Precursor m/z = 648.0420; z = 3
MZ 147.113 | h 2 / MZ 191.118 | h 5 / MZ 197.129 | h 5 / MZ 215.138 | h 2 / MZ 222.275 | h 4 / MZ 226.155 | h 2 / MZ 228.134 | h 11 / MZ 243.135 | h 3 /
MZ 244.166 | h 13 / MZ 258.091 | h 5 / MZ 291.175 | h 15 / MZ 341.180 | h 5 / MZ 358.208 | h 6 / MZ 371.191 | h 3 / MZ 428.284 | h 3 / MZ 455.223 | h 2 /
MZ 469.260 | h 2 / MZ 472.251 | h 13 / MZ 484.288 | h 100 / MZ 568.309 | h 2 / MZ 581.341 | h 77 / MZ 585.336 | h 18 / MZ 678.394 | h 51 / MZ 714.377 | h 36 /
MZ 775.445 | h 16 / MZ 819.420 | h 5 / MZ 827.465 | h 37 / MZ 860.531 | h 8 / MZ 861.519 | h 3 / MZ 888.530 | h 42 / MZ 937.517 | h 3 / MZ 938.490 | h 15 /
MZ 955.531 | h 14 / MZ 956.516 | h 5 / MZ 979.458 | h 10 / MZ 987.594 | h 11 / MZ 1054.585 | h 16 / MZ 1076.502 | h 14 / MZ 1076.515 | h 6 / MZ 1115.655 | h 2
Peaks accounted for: 147.11 y1 +K; 244.17 y2 +P; 358.21 y3 +N; 472.25 y4 +N; 585.34 y5 +I; 714.38 y6 +E; 827.47 y7 +L; 955.53 y8 +Q; 1054.59 y9 +V; 484.29 b4; 581.34 b5 +P; 291.18 b5^2; 678.39 b6 +P; 775.45 b7 +P; 888.53 b8 +I; 987.59 b9 +V; 1115.66 b10 +Q; 226.16 y2-H2O; 341.18 y3-NH3; 455.22 y4-NH3; 568.31 y5-NH3; 937.52 y8-H2O; 938.49 y8-NH3; 469.26 y8-H2O^2; 860.53 a8; 215.14 int. LE-CO; 228.13 int. VQ; 243.14 int. LE; 371.19 int. QLE
Potential peptides: {"RVIDPPPIVQLEINNPK": "very strong, 99%"}
Modified residues: none | Share of listed intensity explained: 89% | Bonds covered: 13 of 16 | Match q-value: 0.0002 | Measured neutral mass: 1941.104 Da

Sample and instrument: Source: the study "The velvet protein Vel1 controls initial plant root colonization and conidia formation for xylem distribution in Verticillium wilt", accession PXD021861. Origin (species): Verticillium dahliae JR2. The proteins were cleaved with trypsin. Data acquired on Q Exactive HF. Peaks come from MaxQuant's processed lists, in which most multiply charged fragments are given as 1+.